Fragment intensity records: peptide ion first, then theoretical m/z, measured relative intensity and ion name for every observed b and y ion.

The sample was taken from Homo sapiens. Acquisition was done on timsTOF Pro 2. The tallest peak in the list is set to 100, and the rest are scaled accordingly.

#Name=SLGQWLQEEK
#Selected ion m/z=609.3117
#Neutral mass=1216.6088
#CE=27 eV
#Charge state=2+
mz,RelativeIntensity,annotation
276.155,49,y2
405.198,55,y3
533.257,70,y4
572.283,26,b5
646.341,55,y5
813.425,47,b7
832.420,61,y6
942.468,18,b8
960.479,41,y7
1017.500,100,y8

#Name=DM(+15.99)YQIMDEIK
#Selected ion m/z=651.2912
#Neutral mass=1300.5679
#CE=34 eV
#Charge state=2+
mz,RelativeIntensity,annotation
260.197,85,y2
263.070,100,b2
389.239,40,y3
504.266,69,y4
554.192,80,b4
635.307,40,y5
667.276,63,b5
748.391,67,y6
798.316,49,b6
876.450,83,y7
1039.513,40,y8
1042.386,66,b8

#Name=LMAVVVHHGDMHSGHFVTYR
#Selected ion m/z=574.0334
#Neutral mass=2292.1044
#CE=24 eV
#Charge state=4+
mz,RelativeIntensity,annotation
316.169,100,b3
439.230,72,y3
444.250,100,b8++
685.367,54,y5
703.817,78,y12++
772.347,74,y13++
840.876,83,y14++
878.414,69,b16++
966.479,63,y8

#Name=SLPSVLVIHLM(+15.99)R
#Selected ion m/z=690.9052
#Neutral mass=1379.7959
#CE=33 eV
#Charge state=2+
mz,RelativeIntensity,annotation
298.176,57,b3
322.154,39,y2
572.297,33,y4
597.361,24,b6
685.381,51,y5
696.429,26,b7
784.450,44,y6
897.534,100,y7
946.572,28,b9
996.602,31,y8
1083.634,63,y9
1180.687,55,y10

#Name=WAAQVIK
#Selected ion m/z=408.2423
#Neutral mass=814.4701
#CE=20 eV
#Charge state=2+
mz,RelativeIntensity,annotation
260.197,17,y2
329.161,14,b3
359.265,23,y3
457.219,7,b4
487.324,13,y4
556.288,11,b5
558.361,49,y5
629.398,100,y6
669.372,13,b6